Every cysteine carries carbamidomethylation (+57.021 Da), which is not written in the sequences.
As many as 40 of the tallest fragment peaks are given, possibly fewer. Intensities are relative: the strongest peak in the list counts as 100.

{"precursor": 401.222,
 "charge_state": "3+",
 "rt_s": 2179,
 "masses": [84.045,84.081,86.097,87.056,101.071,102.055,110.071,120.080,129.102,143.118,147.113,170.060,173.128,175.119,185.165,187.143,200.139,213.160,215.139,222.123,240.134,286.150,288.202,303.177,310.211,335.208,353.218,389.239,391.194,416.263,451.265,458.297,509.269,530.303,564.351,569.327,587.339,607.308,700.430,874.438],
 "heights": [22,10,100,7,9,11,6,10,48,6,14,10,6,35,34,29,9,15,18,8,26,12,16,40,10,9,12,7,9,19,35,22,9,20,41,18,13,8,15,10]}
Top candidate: LTISEQNIQR
Chance of being right: 99%
Other candidates: -
Chemical formula: C50H88N16O18
Explained intensity: 45%
Bonds covered: 6 of 9
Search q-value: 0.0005
Protein: Apolipoprotein B-100 (APOB, P04114)
Position in protein: 335-344
Species: Homo sapiens
Neutral mass: 1200.644 Da
Order not fixed by the main ion series: L1-T2, S4-Q6
Assigned peaks: {"imm(E-H2O)": 84.045, "imm(L/I)": 86.097, "imm(N)": 87.056, "imm(Q)": 101.071, "imm(E)": 102.055, "y(1)": 175.119, "a(2)": 187.143, "b(2)": 215.139, "y(2)-NH3": 286.150, "y(2)": 303.177, "b(3)-H2O": 310.211, "y(3)": 416.263, "y(4)": 530.303, "y(7)": 874.438}

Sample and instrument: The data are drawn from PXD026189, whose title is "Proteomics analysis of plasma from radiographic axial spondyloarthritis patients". The specimen is from Homo sapiens. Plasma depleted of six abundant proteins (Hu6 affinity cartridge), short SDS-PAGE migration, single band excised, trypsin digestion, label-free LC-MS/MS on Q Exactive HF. Sample conditions: material: depleted plasma; time: baseline; treatment: none (pre-treatment); clinical group: axial spondyloarthritis, responder. Enzymatic digestion was performed using trypsin. The spectra were recorded on Q Exactive HF.